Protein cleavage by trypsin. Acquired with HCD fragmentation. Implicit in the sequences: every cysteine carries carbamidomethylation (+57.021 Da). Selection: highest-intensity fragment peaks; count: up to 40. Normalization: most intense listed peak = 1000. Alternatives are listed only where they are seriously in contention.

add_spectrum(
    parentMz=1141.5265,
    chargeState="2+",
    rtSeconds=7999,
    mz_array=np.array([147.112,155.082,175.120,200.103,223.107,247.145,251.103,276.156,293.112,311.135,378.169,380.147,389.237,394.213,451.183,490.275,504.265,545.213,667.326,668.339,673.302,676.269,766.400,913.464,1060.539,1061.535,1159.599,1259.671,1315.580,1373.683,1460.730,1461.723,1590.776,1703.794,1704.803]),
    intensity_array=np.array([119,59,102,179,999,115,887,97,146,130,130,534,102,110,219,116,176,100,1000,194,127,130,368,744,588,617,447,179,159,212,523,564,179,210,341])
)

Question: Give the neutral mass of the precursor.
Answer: The neutral mass is 2281.038 Da, from (m/z − 1.00728) × 2.

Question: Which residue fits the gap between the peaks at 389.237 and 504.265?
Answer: Gap 115.028: aspartate (D), residue mass 115.027.

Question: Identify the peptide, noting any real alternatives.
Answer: SYEAQNESDVVFFVYDIEK
Chance of being right: 0.99

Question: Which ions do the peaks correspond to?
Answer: y1 (147.112); internal AQ (200.103); a2 (223.107); internal VF (247.145); b2 (251.103); y2 (276.156); internal YE (293.112); b3 (380.147); y3 (389.237); internal VFF (394.213); b4 (451.183); y4 (504.265); y5 (667.326); b6-17 (676.269); y6 (766.400); y7 (913.464); y8 (1060.539); y8 M+1 (1061.535); y9 (1159.599); y11 (1373.683); y12 (1460.730); y12 M+1 (1461.723); y14 (1703.794); y14 M+1 (1704.803)